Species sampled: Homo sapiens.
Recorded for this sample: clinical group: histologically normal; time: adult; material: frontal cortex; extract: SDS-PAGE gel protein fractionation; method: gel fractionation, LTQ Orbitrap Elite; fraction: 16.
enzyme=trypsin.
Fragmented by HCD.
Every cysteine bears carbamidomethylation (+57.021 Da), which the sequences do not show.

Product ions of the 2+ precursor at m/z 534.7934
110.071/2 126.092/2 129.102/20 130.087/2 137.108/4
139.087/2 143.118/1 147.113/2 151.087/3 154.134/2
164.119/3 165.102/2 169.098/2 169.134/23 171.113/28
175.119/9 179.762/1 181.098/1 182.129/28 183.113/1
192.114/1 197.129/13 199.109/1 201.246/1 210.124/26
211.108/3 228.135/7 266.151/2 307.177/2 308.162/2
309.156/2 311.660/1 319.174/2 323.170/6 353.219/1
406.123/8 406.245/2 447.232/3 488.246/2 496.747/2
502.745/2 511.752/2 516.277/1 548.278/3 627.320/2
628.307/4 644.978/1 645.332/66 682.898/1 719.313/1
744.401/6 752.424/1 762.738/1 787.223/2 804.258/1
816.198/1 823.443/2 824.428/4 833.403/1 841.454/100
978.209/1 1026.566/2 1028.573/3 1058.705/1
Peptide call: (ac)-GKPVPTQGSR, 99%
Modifications: acetylation on the N-terminus
Precursor error: -0.1 ppm
Ions assigned: 169.134: internal-PV-CO | 171.113: internal-PT-CO | 175.119: y1 | 181.098: internal-PT-H2O | 197.129: internal-PV | 199.109: internal-PT | 210.124: b2-H2O | 211.108: b2-NH3 | 228.135: b2 | 307.177: b3-H2O | 308.162: b3-NH3 | 319.174: y3 | 323.170: y6^2+ | 406.245: b4-H2O | 447.232: y4 | 548.278: y5 | 627.320: y6-H2O | 628.307: y6-NH3 | 645.332: y6 | 744.401: y7 | 823.443: y8-H2O | 824.428: y8-NH3 | 841.454: y8